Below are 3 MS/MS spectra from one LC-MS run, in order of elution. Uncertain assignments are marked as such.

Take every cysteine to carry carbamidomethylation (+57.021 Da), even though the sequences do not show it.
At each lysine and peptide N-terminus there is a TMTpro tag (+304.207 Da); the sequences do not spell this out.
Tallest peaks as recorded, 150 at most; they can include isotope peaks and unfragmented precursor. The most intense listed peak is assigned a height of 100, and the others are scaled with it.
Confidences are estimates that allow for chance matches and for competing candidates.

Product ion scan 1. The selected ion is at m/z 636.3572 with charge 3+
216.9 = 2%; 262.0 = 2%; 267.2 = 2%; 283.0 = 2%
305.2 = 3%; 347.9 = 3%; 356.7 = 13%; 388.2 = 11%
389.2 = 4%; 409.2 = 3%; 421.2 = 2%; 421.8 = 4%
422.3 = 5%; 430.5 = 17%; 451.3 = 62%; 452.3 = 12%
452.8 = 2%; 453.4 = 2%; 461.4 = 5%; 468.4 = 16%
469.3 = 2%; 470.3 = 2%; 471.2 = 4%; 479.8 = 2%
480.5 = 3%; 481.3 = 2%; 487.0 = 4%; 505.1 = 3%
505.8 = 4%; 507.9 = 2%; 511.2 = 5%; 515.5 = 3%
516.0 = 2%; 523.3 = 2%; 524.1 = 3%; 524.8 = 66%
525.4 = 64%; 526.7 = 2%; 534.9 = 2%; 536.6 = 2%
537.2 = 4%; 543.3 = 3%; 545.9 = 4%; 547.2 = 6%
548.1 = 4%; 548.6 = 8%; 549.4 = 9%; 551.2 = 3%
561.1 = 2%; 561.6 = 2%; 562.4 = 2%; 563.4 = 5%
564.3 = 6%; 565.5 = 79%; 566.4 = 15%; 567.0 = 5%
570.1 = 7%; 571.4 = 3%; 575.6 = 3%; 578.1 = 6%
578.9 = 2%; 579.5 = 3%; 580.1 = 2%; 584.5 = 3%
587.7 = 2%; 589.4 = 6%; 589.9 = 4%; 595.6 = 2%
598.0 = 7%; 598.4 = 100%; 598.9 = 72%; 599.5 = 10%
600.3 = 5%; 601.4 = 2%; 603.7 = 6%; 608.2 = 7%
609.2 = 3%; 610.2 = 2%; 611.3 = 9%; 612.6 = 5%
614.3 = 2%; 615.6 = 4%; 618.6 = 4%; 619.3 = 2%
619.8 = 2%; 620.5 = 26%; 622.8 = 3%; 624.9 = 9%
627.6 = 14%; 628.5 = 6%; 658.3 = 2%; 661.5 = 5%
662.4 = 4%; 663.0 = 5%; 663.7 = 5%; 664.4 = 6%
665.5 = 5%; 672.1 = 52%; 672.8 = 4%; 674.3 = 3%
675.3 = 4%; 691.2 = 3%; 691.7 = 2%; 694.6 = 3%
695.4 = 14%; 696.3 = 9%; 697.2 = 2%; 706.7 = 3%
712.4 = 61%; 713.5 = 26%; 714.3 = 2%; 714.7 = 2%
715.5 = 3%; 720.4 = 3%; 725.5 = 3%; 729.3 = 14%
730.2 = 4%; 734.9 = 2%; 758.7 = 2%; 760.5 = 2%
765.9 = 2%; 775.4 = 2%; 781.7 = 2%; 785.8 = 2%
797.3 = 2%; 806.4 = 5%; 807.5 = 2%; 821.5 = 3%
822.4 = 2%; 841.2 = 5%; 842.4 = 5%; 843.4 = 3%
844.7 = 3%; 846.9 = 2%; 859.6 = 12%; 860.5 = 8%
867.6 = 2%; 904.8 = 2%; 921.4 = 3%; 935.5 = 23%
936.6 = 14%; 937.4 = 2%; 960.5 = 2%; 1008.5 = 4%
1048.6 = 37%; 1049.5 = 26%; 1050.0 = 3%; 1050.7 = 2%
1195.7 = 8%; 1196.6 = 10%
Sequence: SIWDELFFNK
Confidence in the match: 0.99
Modified residues: only the fixed ones
Elemental formula: C79[13C]14H137N15[15N]4O23
Precursor mass error: +0.6 ppm
From protein: Long-chain-fatty-acid--CoA ligase 6 (Acsl6, Q91WC3)
Neutral mass: 1906.050 Da
Assignments: y3^2+ = 356.7; y4^2+ = 430.5; y1 = 451.3; y1 iso1 = 452.3; b5^2+ = 468.4; b6^2+ = 524.8; y2 = 565.5; y2 iso1 = 566.4; b7^2+ = 598.4; b8^2+ = 672.1; y3-NH3 = 695.4; y3 = 712.4; y3 iso1 = 713.5; b9^2+ = 729.3; b4 = 806.4; b4 iso1 = 807.5; y4 = 859.6; y4 iso1 = 860.5; b5 = 935.5; b5 iso1 = 936.6; b6 = 1048.6; b6 iso1 = 1049.5; b7 = 1195.7

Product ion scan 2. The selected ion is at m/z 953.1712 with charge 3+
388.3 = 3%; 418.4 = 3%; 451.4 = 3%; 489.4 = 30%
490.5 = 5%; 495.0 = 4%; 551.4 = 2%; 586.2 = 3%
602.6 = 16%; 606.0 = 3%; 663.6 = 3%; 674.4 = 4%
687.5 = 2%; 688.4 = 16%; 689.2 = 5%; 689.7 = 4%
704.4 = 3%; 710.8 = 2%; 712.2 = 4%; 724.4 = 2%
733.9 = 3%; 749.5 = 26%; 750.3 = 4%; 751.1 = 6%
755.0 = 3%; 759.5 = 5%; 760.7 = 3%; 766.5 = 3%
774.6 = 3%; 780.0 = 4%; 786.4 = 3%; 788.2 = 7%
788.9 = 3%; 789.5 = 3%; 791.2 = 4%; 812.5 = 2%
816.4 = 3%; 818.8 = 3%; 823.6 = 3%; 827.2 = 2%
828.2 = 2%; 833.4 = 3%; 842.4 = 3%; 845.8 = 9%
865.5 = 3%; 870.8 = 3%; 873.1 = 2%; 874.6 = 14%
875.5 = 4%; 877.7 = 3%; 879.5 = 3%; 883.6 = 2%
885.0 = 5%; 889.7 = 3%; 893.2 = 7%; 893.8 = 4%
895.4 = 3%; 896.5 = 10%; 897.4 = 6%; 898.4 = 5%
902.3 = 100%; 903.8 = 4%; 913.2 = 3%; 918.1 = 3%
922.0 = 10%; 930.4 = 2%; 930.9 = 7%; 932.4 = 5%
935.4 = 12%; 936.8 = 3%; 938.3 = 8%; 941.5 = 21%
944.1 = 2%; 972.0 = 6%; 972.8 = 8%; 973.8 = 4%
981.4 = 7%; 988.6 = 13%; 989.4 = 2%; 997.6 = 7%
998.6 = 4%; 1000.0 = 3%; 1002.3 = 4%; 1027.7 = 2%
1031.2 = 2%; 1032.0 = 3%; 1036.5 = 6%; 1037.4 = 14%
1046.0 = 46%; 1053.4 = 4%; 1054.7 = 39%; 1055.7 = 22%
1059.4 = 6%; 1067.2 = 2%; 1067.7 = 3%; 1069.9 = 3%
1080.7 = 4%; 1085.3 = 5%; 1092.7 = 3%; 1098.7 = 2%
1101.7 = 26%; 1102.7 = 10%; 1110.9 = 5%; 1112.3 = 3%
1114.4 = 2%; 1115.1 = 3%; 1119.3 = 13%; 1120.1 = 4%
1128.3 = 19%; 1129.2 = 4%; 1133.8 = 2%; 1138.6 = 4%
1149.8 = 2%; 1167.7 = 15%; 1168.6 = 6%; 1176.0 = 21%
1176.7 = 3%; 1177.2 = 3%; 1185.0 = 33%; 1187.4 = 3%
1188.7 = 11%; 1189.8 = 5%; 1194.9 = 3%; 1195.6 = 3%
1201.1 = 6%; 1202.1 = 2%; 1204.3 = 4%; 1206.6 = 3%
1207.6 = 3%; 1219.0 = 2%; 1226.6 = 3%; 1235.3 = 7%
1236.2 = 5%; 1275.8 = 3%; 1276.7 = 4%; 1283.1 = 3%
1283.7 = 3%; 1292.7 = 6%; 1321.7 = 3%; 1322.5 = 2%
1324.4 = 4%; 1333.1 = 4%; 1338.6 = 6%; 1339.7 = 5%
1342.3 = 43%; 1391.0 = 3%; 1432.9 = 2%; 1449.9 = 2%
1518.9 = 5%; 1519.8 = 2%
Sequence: INGVWNLSSDQGNLGTFFITNVR with an M+1 precursor
Confidence in the match: 0.45
Competing matches: INGVWNLSSDQGN(+0.98)LGTFFITNVR, 0.40; INGVWNLSSDQ(+0.98)GNLGTFFITNVR, 0.10
From protein: BBSome complex member BBS5 (Bbs5, Q9CZQ9)
Neutral mass: 2856.492 Da (M+1 peak)
Assignments for the first candidate: y3 = 388.3; b1 = 418.4; y4 = 489.4; y4 iso1 = 490.5; y5 = 602.6; b4 = 688.4; y6 = 749.5; b13^2+ = 845.8; b5 = 874.6; b5 iso1 = 875.5; y7 = 896.5; y7 iso1 = 897.4; b14^2+ = 902.3; y17^2+ = 935.4; b6 = 988.6; y8 = 997.6; y8 iso1 = 998.6; b17-H2O^2+ = 1046.0; y9 = 1054.7; y9 iso1 = 1055.7; b7 = 1101.7; b7 iso1 = 1102.7; b18-H2O^2+ = 1119.3; b18^2+ = 1128.3; y10 = 1167.7; y10 iso1 = 1168.6; b19-H2O^2+ = 1176.0; b19^2+ = 1185.0; b8 = 1188.7; b8 iso1 = 1189.8; b9 = 1275.8; b11 = 1518.9; b11 iso1 = 1519.8

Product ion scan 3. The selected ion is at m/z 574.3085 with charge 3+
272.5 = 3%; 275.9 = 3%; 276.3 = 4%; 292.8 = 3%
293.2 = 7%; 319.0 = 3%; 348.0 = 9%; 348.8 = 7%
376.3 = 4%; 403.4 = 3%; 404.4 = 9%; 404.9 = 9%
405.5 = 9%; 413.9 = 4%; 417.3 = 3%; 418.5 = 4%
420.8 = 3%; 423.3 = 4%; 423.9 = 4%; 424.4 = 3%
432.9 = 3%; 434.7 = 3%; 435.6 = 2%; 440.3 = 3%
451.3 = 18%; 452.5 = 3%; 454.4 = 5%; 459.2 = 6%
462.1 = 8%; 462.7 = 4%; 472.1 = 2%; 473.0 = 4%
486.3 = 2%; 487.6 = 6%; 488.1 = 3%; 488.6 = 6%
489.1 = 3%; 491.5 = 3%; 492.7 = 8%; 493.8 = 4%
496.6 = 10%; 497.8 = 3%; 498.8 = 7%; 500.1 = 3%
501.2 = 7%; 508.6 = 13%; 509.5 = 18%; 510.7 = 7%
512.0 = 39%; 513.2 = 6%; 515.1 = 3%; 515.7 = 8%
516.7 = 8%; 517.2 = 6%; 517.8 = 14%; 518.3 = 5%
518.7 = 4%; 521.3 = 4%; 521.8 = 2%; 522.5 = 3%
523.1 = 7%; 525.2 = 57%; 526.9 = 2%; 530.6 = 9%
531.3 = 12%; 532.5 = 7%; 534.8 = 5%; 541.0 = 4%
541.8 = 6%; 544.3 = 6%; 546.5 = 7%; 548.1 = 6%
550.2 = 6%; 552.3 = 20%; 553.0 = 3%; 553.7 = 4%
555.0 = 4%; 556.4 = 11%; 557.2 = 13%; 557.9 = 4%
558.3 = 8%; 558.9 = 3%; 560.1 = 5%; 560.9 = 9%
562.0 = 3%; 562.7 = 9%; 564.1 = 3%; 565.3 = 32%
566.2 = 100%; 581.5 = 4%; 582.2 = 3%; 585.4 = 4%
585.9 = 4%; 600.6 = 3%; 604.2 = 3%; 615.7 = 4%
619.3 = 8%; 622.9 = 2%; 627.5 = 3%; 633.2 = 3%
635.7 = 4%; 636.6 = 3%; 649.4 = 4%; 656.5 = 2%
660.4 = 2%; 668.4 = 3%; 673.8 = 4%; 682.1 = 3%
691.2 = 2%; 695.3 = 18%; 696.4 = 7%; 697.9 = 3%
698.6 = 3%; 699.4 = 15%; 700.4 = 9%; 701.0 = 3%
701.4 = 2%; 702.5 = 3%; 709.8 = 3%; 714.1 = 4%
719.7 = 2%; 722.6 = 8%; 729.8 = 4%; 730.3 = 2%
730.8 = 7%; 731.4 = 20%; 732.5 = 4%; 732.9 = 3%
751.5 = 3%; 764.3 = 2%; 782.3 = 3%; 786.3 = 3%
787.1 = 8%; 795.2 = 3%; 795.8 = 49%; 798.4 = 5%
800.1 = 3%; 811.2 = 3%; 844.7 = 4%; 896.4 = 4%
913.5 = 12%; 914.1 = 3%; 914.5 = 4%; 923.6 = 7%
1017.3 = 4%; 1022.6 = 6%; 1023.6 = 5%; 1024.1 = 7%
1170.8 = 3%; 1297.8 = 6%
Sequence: LYNLDVFQYEL
Confidence in the match: 0.90
Modified residues: only the fixed ones
Elemental formula: C76[13C]7H122N14[15N]2O23
Precursor mass error: -0.4 ppm
From protein: Neutral alpha-glucosidase AB (Ganab, Q8BHN3)
Neutral mass: 1719.904 Da
Assignments: b4^2+ = 404.9; b6^2+ = 512.0; y4 = 552.3; b2 = 581.5; b3 = 695.3; b3 iso1 = 696.4; y5 = 699.4; b10^2+ = 795.8; y6 = 798.4; y7 = 913.5; b5 = 923.6; b6 = 1022.6; b6 iso1 = 1023.6; b8 = 1297.8

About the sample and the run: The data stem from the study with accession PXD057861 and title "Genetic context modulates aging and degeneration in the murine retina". Origin (species): Mus musculus. Experimental condition: material: retina; mixed conditions: nine mouse strains at 4, 12 and 18 months, both sexes, plus pooled carrier channel. Digestion protease: trypsin. Note that the data were acquired on Orbitrap Eclipse with CID fragmentation. Expect fragment mass errors of up to 0.5 m/z.